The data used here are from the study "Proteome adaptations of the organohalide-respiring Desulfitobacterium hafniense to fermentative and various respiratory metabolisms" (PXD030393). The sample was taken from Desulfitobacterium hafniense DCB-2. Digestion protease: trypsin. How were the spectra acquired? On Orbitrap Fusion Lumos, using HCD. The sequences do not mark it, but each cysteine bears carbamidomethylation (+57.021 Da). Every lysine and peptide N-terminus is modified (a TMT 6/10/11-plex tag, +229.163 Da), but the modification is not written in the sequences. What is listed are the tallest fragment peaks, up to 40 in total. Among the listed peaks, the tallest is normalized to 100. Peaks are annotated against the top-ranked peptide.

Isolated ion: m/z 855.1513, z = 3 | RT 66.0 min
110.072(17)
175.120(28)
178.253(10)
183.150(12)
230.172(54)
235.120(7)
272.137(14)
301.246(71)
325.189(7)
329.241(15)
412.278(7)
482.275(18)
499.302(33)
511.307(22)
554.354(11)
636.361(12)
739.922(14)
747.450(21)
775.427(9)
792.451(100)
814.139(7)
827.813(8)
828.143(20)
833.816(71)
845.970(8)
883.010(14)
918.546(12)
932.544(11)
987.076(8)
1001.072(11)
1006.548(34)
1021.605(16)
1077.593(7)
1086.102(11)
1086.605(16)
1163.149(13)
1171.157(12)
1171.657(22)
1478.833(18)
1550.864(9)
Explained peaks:
ion	m/z
y(1)	175.120
y(4)	499.302
y(5)	636.361
y(7)	792.451
y(9)	1006.548
y(11)	1478.833
y(11)^2	739.922
y(13)^2	845.970
b(1)	329.241
y(2)-NH3	272.137
y(4)-NH3	482.275
y(7)-NH3	775.427
b(2)-CH4SO	412.278
b(4)-CH4SO	554.354
b(8)-CH4SO	1021.605
a(1)	301.246
p-CH4SO^3	833.816
internal-HP	235.120
internal-PIN	325.189
H immonium	110.072
whole tag	230.172
Putative peptide: VM[Oxidation]AAVRPDKDVDGVHPINR (confidence 90%)
Mass error: +8.4 ppm
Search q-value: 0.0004
Protein match: Bifunctional protein FolD 2 (folD2, Q24UZ7)
Protein positions: 108-126
Neutral mass: 2562.432 Da
Order taken from the database: M2-R6, P7-D8, K9-D10, V11-D12, G13-V14, P16-N18